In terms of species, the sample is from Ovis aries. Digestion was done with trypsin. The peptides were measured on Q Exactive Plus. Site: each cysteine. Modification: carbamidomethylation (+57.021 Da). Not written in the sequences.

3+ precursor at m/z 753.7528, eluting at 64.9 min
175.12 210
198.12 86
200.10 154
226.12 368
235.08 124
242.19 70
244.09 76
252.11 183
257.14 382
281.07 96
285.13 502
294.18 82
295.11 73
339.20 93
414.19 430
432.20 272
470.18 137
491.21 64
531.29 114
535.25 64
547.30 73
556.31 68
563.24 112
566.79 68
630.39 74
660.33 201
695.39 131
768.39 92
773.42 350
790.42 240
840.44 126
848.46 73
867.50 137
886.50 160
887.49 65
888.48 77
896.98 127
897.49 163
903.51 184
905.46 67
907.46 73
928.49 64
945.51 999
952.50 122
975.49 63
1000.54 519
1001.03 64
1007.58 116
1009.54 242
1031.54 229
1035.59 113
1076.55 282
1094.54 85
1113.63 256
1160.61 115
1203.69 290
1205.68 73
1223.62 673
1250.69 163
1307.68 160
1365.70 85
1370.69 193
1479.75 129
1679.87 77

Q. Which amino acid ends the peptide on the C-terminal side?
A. Arginine (R)

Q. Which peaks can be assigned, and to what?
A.
* 175.12 = y1 +R
* 531.29 = y4 +ENI
* 660.33 = y5 +E
* 773.42 = y6 +L
* 886.50 = y7 +I
* 1000.54 = y8 +N
* 1113.63 = y9 +L
* 1250.69 = y10 +H
* 1365.70 = y11 +D
* 1479.75 = y12 +N
* 1679.87 = y14 +SL
* 840.44 = y14++
* 896.98 = y15++ +L
* 1009.54 = y17++ +PQ
* 242.19 = b2 +LK
* 257.14 = y4-H2O++
* 888.48 = y15-NH3++
* 952.50 = y16-NH3++
* 1001.03 = y17-NH3++
* 339.20 = int PQL
* 897.49 = y15++ 13C

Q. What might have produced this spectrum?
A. LKPQLSLNDHLNILEENIR 99%
Likely also present: HFFMPGFAPLTSR/2 at m/z 754.38, with b2 285.13, b3 432.20, b4 563.24, y8 848.46, y9 945.51, y10 1076.55, y11 1223.62, y12 1370.69